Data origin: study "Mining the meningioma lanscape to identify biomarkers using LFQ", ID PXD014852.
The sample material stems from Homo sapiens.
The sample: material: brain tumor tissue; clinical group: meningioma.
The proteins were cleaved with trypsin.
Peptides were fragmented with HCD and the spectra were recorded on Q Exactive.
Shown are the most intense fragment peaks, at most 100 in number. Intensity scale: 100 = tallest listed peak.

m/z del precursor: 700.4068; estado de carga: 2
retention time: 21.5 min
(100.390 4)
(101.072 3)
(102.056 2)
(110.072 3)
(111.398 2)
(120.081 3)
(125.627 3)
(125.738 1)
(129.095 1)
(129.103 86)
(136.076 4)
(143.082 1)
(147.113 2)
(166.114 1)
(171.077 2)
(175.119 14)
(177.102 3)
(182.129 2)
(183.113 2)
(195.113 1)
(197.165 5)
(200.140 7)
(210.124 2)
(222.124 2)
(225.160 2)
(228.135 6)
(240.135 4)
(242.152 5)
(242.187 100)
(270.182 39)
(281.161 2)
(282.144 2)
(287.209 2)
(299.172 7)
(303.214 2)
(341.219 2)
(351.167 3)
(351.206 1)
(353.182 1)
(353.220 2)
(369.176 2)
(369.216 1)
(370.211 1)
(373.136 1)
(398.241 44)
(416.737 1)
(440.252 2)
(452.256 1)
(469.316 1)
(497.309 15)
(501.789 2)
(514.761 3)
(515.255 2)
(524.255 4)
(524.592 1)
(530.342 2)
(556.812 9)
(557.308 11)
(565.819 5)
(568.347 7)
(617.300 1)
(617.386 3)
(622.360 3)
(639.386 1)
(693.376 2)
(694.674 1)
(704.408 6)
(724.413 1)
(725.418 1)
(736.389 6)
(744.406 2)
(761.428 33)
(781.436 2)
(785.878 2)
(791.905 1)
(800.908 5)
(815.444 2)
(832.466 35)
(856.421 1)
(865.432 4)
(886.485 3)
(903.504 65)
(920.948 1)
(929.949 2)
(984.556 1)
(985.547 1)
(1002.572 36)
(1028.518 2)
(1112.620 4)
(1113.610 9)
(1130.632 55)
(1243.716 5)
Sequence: [Carbamidomethyl]-VIQVAAGSSNLKR, 80%
Observed mass: 1398.799 Da
Ions assigned:
101.07  Q immonium
129.10  a1
143.08  internal-AA
175.12  y1
200.14  internal-QV-CO
228.14  internal-QV
242.15  internal-IQ
242.19  a2
270.18  b2
299.17  internal-QVA
303.21  y2
341.22  internal-IQV
370.21  internal-QVAA
398.24  b3
416.74  y8^2+
452.26  y9^2+
469.32  a4
497.31  b4
501.79  y10^2+
530.34  y4
556.81  y11-H2O^2+
557.31  y11-NH3^2+
565.82  y11^2+
568.35  b5
622.36  y12^2+
639.39  b6
704.41  y6
744.41  y7-NH3
761.43  y7
815.44  y8-NH3
832.47  y8
886.49  y9-NH3
903.50  y9
984.56  y10-H2O
985.55  y10-NH3
1002.57  y10
1112.62  y11-H2O
1113.61  y11-NH3
1130.63  y11
1243.72  y12